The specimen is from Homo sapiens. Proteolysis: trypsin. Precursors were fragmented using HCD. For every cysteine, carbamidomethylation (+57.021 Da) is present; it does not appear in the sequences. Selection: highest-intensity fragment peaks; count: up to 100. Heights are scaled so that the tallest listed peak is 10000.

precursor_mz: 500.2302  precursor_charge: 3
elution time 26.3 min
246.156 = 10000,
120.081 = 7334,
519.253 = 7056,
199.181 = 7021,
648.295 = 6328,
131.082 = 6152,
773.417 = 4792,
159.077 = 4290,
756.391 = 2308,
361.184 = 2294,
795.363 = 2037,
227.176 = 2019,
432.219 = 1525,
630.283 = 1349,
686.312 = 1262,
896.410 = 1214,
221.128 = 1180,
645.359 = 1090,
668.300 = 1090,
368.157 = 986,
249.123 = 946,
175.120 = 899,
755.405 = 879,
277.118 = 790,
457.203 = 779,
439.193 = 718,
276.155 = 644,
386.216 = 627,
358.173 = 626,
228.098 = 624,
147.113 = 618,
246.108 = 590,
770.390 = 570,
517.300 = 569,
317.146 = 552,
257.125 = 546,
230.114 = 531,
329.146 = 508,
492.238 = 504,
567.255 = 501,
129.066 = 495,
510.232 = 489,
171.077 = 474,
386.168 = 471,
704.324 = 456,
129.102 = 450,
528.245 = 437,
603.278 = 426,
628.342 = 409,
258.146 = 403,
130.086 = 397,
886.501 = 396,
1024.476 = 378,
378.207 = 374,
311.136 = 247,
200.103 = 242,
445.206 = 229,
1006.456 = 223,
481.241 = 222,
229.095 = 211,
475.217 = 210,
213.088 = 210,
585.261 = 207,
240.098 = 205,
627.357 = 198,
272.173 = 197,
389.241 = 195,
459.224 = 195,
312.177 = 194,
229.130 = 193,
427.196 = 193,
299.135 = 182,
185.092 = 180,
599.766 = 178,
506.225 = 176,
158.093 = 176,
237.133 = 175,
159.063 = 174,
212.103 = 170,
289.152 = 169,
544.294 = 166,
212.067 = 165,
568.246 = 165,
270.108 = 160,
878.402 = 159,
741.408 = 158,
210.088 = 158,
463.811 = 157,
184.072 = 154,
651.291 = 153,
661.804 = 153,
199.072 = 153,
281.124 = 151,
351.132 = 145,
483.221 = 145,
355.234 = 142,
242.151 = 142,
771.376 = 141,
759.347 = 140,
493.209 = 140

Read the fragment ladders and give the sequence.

From precursor m/z 500.2302 and charge 3+, the neutral mass comes to 1497.669 Da.

The y series goes from the C-terminus, and its starting value is water plus a proton (19.018):
y1 175.120: +156.102 = R
y2 246.156: +71.036 = A
y3 361.184: +115.028 = D
y4 432.219: +71.035 = A
y5 519.253: +87.034 = S
y6 648.295: +129.042 = maybe E
y7 795.363: +147.068 = F
y8 896.410: +101.047 = T
y9 1024.476: +128.066 = Q
MH+ minus the last y ion: 474.20 = an open gap

The b ladder begins at 1.007 (a proton) and is read from the N-terminus:
b2 159.077: +158.070 = a gap consistent with A + S, or G + T
b3 246.108: +87.031 = S
b 475.217: +229.109 = a gap consistent with Q + T
b 603.278: +128.061 = Q
b 704.324: +101.046 = T

Sequence with mass gaps: [158.070]S[229.109]QTF[129.042]SADAR.

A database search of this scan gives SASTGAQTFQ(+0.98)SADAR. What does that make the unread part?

158.070 = SA (calculated 158.069)
229.109 = TGA (calculated 229.106)
129.042 = Q(+0.98) (calculated 129.043)
Total: 1497.670 Da calculated, 1497.669 Da from the precursor.

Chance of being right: 99%
Peak labels: y2 = 246.156; immonium F = 120.081; y5 = 519.253; y6 = 648.295; a2 = 131.082; b2 = 159.077; y3 = 361.184; y7 = 795.363; y4 = 432.219; y6-H2O = 630.283; b8-H2O = 686.312; y8 = 896.410; int. TF-CO = 221.128; int. TF = 249.123; y1 = 175.120; int. FQ(+0.98) = 277.118; b6-H2O = 457.203; int. TGAQ = 358.173; b3-H2O = 228.098; b3 = 246.108; int. ASTG = 317.146; int. GAQ = 257.125; int. QT = 230.114; b4-H2O = 329.146; int. GA = 129.066; b5-H2O = 386.168; b8 = 704.324; b7 = 603.278; y9 = 1024.476; int. AQ = 200.103; y9-H2O = 1006.456; b6 = 475.217; b7-H2O = 585.261; y2-NH3 = 229.130; int. QTFQ(+0.98) = 506.225; y1-NH3 = 158.093; int. QT-H2O = 212.103; y11-NH3++ = 568.246; y8-H2O = 878.402; y13-H2O++ = 661.804